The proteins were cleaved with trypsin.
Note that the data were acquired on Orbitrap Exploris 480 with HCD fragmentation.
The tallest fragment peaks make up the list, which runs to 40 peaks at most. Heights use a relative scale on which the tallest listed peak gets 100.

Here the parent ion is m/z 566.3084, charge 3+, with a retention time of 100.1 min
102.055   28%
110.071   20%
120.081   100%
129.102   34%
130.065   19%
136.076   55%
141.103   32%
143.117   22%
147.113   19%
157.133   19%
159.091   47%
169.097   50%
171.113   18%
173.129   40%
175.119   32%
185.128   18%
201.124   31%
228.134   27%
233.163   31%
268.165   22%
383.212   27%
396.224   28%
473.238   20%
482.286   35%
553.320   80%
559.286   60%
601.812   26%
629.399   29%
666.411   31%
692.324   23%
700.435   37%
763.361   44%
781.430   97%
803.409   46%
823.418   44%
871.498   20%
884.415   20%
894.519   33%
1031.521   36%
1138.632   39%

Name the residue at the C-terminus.
R, arginine.

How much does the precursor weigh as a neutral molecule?
With 1.00728 as the proton mass, (m/z − 1.00728) × 3 = 1695.903 Da.

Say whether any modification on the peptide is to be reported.
No modifications to list.

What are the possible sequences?
PAVQYPFIDIAVHAR (0.99)

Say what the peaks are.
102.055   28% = ?
110.071   20% = imm H
120.081   100% = imm F
129.102   34% = ?
130.065   19% = ?
136.076   55% = imm Y
141.103   32% = a2+
143.117   22% = int(AV-CO)
147.113   19% = ?
157.133   19% = int(IA-CO)
159.091   47% = ?
169.097   50% = b2+
171.113   18% = int(AV)
173.129   40% = ?
175.119   32% = y1+
185.128   18% = int(IA)
201.124   31% = ?
228.134   27% = int(VQ)
233.163   31% = ?
268.165   22% = b3+
383.212   27% = y3+
396.224   28% = b4+
473.238   20% = int(PFID)
482.286   35% = y4+
553.320   80% = y5+
559.286   60% = b5+
601.812   26% = ?
629.399   29% = ?
666.411   31% = y6+
692.324   23% = ?
700.435   37% = ?
763.361   44% = ?
781.430   97% = y7+
803.409   46% = b7+
823.418   44% = ?
871.498   20% = ?
884.415   20% = ?
894.519   33% = y8+
1031.521   36% = b9+
1138.632   39% = y10+

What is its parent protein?
histidine kinase (RL0769, Q1ML90, Rhizobium johnstonii), residues 2 to 16; number of other genes with the same peptide: 18.

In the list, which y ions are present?
y1, y3, y4, y5, y6, y7, y8 and y10.

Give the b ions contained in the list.
b2, b3, b4, b5, b7 and b9.

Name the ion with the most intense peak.
That's imm F at m/z 120.081, in other words the immonium ion of phenylalanine.